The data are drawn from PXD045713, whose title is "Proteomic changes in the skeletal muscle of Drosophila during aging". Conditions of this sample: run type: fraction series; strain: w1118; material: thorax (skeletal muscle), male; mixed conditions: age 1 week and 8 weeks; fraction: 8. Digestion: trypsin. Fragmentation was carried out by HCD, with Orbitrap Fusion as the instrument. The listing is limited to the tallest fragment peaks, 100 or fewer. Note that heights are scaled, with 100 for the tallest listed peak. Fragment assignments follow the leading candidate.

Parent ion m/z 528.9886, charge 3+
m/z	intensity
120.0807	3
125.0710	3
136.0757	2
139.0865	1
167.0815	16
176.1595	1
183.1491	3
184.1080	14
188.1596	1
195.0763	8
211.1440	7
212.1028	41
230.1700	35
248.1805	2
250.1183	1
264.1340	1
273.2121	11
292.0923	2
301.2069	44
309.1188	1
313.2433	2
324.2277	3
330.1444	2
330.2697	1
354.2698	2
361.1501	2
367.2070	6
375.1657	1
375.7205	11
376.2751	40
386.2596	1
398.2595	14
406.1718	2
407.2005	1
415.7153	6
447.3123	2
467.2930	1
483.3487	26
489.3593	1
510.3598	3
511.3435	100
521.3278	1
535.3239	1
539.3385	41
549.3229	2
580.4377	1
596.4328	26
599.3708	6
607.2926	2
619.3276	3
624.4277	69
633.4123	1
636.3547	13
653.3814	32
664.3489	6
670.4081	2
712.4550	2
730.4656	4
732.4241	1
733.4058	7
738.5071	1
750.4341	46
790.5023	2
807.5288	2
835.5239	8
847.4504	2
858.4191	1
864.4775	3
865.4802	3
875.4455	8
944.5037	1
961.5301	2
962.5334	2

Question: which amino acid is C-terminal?
K = lysine.

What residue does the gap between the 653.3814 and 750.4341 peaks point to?
The peaks are 97.0527 apart, matching proline (P) with residue mass 97.0528.

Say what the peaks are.
| m/z | ion |
|---|---|
| 136.0757 | Imm-Y |
| 183.1491 | internal-PL-CO |
| 184.1080 | internal-PN-CO |
| 211.1440 | internal-PL |
| 212.1028 | internal-PN |
| 230.1700 | tag ion |
| 273.2121 | a1 |
| 301.2069 | b1 |
| 324.2277 | internal-PLI |
| 367.2070 | y4-NH3++ |
| 375.1657 | internal-PNY |
| 375.7205 | y4++ |
| 376.2751 | y1 |
| 398.2595 | b2 |
| 483.3487 | a3 |
| 511.3435 | b3 |
| 521.3278 | y2-H2O |
| 535.3239 | internal-PLIPN |
| 539.3385 | y2 |
| 596.4328 | a4 |
| 624.4277 | b4 |
| 636.3547 | y3-NH3 |
| 653.3814 | y3 |
| 732.4241 | y4-H2O |
| 733.4058 | y4-NH3 |
| 750.4341 | y4 |
| 807.5288 | a6 |
| 835.5239 | b6 |
| 847.4504 | y5-NH3 |
| 864.4775 | y5 |
| 865.4802 | y5 M+1 |
| 944.5037 | y6-NH3 |
| 961.5301 | y6 |
| 962.5334 | y6 M+1 |

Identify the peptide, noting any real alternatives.
(+229.16)-APLIPNPNYK(+229.16), probability 99%

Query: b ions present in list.
b1, b2, b3, b4 and b6.

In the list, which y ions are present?
y1, y2, y3, y4, y5 and y6.

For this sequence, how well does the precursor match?
That is an error of -0.1 ppm, since the calculated m/z is 528.9886.